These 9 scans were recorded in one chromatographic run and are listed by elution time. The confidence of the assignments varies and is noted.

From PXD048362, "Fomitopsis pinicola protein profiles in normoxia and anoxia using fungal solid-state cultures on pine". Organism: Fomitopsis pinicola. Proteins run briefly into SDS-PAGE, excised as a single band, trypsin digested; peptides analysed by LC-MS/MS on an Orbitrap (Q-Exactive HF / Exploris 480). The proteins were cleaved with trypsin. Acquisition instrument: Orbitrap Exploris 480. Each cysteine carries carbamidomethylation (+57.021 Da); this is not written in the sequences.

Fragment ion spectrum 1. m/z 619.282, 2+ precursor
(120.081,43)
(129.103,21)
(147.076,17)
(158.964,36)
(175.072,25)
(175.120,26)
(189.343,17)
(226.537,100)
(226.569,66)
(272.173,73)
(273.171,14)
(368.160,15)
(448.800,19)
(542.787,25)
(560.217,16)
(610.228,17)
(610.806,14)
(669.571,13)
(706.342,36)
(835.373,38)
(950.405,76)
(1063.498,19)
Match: SSLDESSEVER (probable, 95%)
Intensity explained: 33%
Fragment annotation:
y1: 175.120
y6: 706.342
y7: 835.373
y8: 950.405
y9: 1063.498
b2: 175.072
a2: 147.076

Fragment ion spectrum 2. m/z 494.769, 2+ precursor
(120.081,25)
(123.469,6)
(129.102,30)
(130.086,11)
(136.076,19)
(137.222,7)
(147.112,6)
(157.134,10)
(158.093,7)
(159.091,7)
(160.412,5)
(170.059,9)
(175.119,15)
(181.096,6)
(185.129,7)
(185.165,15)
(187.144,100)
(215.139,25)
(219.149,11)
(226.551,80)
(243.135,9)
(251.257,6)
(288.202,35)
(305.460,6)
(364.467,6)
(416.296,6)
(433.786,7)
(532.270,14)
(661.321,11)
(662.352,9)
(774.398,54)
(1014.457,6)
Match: TILEEDLR (probable, 90%)
Intensity explained: 47%
Fragment annotation:
y1: 175.119
y2: 288.202
y4: 532.270
y5: 661.321
y6: 774.398
b2: 215.139
y1-NH3: 158.093
a2: 187.144
LE internal: 243.135

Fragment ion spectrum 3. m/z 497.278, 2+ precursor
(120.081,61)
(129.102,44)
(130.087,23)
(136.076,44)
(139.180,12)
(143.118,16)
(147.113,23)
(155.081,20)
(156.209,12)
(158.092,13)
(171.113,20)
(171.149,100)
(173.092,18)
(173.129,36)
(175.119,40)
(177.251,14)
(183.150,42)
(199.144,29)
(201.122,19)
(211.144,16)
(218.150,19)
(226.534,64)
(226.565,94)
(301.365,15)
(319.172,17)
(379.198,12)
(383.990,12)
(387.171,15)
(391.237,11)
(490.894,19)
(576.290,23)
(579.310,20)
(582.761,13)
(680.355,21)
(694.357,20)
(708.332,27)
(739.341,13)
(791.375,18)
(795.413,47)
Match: VVTAMTMLK (favoured, 75%)
Fragment annotation:
y1: 147.113
y3: 391.237
y6: 694.357
y7: 795.413
b2: 199.144
y1-H2O: 129.102
y1-NH3: 130.087
a2: 171.149

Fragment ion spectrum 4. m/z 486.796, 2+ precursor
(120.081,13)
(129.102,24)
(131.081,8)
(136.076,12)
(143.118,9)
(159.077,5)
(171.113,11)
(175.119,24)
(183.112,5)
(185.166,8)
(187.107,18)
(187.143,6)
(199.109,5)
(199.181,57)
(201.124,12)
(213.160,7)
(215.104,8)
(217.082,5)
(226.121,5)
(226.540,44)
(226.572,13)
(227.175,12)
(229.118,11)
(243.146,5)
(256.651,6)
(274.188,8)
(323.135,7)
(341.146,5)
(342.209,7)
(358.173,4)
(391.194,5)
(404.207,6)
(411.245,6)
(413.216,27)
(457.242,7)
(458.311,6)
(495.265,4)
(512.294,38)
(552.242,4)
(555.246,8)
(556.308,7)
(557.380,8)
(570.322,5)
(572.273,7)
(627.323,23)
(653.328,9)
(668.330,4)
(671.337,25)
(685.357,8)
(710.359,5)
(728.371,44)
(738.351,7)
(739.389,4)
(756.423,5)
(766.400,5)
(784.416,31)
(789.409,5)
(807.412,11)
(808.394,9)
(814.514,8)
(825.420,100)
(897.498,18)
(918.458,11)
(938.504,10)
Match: SAGSLVALVR (favoured, 65%)
Fragment annotation:
y1: 175.119
y2: 274.188
y4: 458.311
y5: 557.380
y8: 814.514
b2: 159.077
a2: 131.081

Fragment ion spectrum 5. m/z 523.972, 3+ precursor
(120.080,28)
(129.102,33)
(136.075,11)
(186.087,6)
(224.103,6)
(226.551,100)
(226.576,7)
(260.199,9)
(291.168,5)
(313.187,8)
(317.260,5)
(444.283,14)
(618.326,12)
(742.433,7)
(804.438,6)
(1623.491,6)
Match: SKPSFAPLANLPSKL (probable, 90%)
Intensity explained: 27%
Fragment annotation:
y2: 260.199
y4: 444.283
b3: 313.187
b6: 618.326
F immonium: 120.080

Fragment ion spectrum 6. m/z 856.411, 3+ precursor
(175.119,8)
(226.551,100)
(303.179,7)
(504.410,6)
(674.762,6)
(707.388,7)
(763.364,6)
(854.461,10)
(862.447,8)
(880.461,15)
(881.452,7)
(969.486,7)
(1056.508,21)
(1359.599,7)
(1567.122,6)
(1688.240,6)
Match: LHAVGDSTVIGASGDMSDFQYIQR (probable, 90%)
Intensity explained: 42%
Fragment annotation:
y1: 175.119
y2: 303.179
y5: 707.388
y6: 854.461
y7: 969.486
y8: 1056.508
y11: 1359.599
b9: 880.461
b8-H2O: 763.364
b9-H2O: 862.447

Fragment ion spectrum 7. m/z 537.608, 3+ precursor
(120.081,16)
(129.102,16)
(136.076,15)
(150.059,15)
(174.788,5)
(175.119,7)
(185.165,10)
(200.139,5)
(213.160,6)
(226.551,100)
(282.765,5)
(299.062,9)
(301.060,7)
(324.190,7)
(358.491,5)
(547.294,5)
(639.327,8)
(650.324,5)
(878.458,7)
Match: KLTEEEIRDYLAM (uncertain, 60%)
Fragment annotation:
y1: 150.059
b10 2+: 639.327
Y immonium: 136.076

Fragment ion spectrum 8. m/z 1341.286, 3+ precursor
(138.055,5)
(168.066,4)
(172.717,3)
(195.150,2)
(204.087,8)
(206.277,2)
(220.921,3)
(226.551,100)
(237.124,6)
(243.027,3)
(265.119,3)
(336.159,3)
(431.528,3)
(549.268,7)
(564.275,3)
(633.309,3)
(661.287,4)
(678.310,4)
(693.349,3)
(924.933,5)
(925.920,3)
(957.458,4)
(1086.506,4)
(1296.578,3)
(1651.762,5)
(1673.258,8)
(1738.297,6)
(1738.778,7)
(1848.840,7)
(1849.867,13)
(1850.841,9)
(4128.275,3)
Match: unidentified

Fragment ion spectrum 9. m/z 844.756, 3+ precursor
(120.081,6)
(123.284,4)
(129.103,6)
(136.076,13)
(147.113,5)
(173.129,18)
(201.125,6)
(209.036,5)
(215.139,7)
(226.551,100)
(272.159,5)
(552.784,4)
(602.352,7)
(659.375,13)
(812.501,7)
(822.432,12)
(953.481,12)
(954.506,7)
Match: TVASGFDTIIDSGTTLMYGPTSAVK (probable, 90%)
Intensity explained: 47%
Fragment annotation:
y1: 147.113
y6: 602.352
y7: 659.375
y8: 822.432
y9: 953.481
b2: 201.125
b3: 272.159
y1-H2O: 129.103
a2: 173.129
TI internal: 215.139
F immonium: 120.081
Y immonium: 136.076